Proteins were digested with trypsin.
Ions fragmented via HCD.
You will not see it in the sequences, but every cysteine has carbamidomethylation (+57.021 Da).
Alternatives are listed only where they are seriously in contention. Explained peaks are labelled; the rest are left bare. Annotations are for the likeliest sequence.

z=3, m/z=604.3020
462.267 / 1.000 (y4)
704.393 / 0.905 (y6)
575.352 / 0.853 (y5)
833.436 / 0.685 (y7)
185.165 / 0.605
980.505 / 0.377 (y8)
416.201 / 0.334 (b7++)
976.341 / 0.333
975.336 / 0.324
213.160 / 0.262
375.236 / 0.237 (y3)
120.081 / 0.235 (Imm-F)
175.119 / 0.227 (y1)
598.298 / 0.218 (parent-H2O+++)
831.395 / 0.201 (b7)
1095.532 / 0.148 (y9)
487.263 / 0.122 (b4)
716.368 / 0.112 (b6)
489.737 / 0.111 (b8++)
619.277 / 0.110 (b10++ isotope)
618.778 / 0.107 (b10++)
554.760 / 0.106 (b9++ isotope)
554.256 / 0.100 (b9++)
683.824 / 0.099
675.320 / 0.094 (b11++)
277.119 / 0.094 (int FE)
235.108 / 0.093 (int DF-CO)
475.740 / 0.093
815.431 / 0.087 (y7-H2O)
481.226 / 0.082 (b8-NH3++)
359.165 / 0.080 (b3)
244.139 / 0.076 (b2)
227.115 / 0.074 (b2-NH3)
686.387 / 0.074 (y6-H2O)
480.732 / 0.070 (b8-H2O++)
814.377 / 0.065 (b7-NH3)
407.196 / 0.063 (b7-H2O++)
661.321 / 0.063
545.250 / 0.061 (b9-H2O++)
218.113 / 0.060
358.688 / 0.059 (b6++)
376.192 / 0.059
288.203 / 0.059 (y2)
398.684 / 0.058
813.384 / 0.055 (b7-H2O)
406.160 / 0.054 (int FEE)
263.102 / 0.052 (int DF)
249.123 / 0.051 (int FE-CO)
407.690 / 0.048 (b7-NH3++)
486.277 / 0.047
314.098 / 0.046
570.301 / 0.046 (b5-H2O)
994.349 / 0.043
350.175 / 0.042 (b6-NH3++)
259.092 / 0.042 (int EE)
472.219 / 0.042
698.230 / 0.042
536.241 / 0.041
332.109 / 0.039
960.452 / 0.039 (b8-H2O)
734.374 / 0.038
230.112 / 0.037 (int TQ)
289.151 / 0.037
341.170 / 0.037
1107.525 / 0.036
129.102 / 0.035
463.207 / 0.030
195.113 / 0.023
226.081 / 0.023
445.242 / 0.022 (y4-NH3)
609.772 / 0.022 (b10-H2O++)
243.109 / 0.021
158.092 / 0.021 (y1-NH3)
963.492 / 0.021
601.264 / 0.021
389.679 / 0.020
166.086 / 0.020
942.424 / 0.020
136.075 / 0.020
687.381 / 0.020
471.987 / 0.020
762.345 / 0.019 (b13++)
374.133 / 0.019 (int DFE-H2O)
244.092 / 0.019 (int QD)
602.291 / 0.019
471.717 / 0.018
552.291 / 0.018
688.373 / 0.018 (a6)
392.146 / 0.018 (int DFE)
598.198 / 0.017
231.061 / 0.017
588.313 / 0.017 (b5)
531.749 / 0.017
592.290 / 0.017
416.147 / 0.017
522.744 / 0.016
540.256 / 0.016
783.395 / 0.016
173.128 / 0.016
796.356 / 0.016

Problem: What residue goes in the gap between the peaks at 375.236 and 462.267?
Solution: The interval measures 87.031 and matches serine (S), residue mass 87.032.

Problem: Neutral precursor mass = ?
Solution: The value is 1809.884 Da, the product of (m/z − 1.00728) and 3.

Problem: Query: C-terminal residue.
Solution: Arginine, written R.

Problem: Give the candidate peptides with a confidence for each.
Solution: SRN(+0.98)KTQDFEELSSIR
Reliability: 99%

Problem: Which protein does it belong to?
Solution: Tribbles homolog 2 (TRIB2, Q92519), residues 17 to 31.

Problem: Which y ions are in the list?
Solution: y1, y2, y3, y4, y5, y6, y7, y8 and y9.

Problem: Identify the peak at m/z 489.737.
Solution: At m/z 489.737 the ion is b8++, which denotes the first 8 residues (SRNKTQDF), charge 2+.

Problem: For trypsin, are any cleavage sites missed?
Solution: Cleavage was missed after R2 and K4, for a total of 2.